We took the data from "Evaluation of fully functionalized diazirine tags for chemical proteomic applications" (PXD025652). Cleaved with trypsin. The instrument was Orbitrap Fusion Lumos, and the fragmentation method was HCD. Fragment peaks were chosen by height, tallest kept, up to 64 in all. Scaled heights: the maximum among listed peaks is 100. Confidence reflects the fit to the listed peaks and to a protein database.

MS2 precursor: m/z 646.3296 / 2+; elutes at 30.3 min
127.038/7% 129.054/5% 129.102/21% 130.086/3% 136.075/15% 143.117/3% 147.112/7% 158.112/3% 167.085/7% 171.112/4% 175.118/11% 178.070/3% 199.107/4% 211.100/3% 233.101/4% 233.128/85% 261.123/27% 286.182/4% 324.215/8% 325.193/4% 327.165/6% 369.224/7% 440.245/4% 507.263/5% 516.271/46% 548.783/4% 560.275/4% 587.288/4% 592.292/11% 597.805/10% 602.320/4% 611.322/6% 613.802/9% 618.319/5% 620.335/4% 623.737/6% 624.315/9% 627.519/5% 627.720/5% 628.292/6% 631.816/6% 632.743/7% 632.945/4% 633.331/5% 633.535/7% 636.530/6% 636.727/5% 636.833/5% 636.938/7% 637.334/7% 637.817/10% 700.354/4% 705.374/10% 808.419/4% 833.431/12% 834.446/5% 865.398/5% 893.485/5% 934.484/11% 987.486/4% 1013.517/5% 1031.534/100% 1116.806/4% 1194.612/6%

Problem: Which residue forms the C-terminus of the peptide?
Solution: The residue is lysine (K).

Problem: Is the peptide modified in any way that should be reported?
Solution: No, none to report.

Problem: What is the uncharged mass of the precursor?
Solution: Using (m/z − 1.00728) × 2, the mass is 1290.645 Da.

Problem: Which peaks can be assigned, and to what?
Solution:
- 129.102: y1-H2O
- 130.086: y1-NH3
- 136.075: imm(Y)
- 147.112: y1
- 171.112: internal-PT-CO
- 199.107: internal-PT
- 233.128: a2
- 261.123: b2
- 327.165: internal-PTQ
- 507.263: y9-H2O++
- 516.271: y9++
- 587.288: b5
- 592.292: y5
- 597.805: y10++
- 637.334: p-H2O++
- 637.817: p-NH3++
- 700.354: b6
- 705.374: y6
- 833.431: y7
- 934.484: y8
- 1013.517: y9-H2O
- 1031.534: y9
- 1194.612: y10

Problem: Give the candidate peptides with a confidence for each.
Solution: PYPTQITQSEK
Est. probability: 99%

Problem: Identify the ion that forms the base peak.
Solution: m/z 1031.534: y9, the last 9 residues (PTQITQSEK), charge 1+.

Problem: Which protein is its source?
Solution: Dolichyl-diphosphooligosaccharide--protein glycosyltransferase subunit 1 (RPN1, P04843), residues 141 to 151.